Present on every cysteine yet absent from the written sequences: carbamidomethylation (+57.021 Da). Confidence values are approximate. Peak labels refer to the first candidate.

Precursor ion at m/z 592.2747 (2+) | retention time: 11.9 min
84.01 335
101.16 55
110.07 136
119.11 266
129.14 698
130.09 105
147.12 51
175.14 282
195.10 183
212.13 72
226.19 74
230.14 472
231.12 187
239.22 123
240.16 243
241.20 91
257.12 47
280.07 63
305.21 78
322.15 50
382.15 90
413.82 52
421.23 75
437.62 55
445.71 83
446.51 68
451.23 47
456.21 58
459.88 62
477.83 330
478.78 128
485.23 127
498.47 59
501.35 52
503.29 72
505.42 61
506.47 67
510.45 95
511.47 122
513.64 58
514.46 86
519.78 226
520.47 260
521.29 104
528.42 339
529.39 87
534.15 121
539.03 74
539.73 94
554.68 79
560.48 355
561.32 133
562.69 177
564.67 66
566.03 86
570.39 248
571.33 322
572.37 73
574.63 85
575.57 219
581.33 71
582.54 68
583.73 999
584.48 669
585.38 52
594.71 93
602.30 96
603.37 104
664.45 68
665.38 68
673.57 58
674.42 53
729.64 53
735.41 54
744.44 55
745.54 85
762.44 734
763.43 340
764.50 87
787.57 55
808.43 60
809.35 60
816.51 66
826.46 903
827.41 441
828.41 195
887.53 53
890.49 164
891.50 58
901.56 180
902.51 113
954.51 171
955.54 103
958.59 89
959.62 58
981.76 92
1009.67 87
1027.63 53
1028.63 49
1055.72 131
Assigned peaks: 175.14 [y1], 322.15 [y2], 485.23 [y3], 826.46 [y6], 413.82 [y6^2], 954.51 [y7], 477.83 [y7^2], 230.14 [b2], 584.48 [b5], 1009.67 [b8], 305.21 [y2-17], 808.43 [y6-18], 212.13 [b2-18], 583.73 [p-18^2], 585.38 [b5 isotope], 827.41 [y6 isotope], 955.54 [y7 isotope]
Plausible peptides: {"TQKPEDYM(+15.99)R": "near certain"}
Mods: oxidation on M8
Monoisotopic mass: 1182.5339 Da
Mass error: +0.8 ppm
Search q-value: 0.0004
Taxon: Toxoplasma gondii
Observed mass: 1182.535 Da
Order not fixed by the main ion series: T1-Q2, P4-E5

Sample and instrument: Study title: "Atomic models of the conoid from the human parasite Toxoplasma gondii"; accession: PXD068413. Species of origin: Toxoplasma gondii. Digestion: trypsin. Instrument | Orbitrap Eclipse. Expect fragment mass errors of up to 0.5 m/z.